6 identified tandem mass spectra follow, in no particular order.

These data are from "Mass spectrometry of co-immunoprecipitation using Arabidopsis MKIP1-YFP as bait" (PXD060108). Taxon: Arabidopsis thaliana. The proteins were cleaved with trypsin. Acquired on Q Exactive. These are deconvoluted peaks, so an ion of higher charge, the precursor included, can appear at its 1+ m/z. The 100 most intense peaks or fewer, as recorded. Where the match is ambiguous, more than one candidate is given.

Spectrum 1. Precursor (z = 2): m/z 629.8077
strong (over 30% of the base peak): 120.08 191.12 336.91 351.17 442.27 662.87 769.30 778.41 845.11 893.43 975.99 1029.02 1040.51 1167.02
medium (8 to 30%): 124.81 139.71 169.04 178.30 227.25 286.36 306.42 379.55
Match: AFFDSTGSLWK (prob. 90%)
Peak identities: 120.08 immonium F | 191.12 a2+ | 778.41 y7+ | 893.43 y8+ | 1040.51 y9+

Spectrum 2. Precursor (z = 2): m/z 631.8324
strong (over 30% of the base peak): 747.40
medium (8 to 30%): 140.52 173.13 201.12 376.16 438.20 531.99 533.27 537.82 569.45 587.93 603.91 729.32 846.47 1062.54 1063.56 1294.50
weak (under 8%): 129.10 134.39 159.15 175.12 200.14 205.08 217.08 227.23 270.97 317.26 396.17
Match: SLTDVGLDLSSR (prob. 90%)
Peak identities: 173.13 a2+ | 175.12 y1+ | 201.12 b2+ | 217.08 internal TD | 747.40 y7+ | 846.47 y8+ | 1062.54 y10+

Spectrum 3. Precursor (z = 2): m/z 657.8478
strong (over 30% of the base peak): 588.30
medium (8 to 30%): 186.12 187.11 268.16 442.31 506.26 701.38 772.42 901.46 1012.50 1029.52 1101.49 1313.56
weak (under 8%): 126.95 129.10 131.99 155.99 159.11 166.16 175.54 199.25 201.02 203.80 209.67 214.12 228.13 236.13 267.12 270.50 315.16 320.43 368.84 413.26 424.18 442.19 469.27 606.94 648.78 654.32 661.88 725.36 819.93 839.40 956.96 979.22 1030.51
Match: NISLADLDPGTAK (prob. 85%)
Peak identities: 129.10 y1-H2O+ | 228.13 b2+ | 315.16 b3+ | 588.30 y6+ | 701.38 y7+

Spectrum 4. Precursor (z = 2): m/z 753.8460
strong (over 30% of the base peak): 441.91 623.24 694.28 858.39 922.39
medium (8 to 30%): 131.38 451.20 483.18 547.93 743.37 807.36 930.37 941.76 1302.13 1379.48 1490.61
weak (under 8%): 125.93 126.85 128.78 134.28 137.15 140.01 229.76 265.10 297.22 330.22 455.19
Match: LSNNGVDLAGDM[Oxidation]ER (prob. 90%)
Peak identities: 451.20 y3+ | 623.24 y5+ | 694.28 y6+ | 743.37 y7-CH4SO+ | 807.36 y7+ | 858.39 y8-CH4SO+ | 922.39 y8+

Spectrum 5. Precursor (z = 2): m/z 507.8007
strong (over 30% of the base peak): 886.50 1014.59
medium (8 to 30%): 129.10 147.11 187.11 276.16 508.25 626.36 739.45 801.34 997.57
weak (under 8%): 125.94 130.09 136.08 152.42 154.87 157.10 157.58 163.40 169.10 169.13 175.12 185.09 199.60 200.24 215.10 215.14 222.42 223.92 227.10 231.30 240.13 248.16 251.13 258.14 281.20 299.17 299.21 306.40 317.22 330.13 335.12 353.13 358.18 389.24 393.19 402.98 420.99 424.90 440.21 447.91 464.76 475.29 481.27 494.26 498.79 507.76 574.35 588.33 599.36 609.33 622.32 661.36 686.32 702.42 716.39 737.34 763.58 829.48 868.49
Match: KGIQAQLEK (prob. 99%)
Peak identities: 129.10 y1-H2O+ | 130.09 y1-NH3+ | 147.11 y1+ | 169.10 b2-NH3+ | 258.14 y2-H2O+ | 276.16 y2+ | 281.20 b3-H2O+ | 299.17 internal GIQ | 299.21 b3+ | 389.24 y3+ | 481.27 b5-NH3+ | 498.79 precursor-H2O++ | 588.33 y5+ | 609.33 b6-NH3+ | 626.36 b6+ | 716.39 y6+ | 739.45 b7+ | 829.48 y7+ | 868.49 b8+ | 886.50 y8+ | 1014.59 precursor+

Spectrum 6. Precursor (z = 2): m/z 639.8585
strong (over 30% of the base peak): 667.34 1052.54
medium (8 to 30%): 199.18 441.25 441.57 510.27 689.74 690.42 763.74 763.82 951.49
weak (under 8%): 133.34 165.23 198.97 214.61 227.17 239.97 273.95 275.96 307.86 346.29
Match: LLTGNLPEFFK (prob. 90%)
Peak identities: 199.18 a2+ | 227.17 b2+ | 441.25 y3+ | 667.34 y5+ | 951.49 y8+ | 1052.54 y9+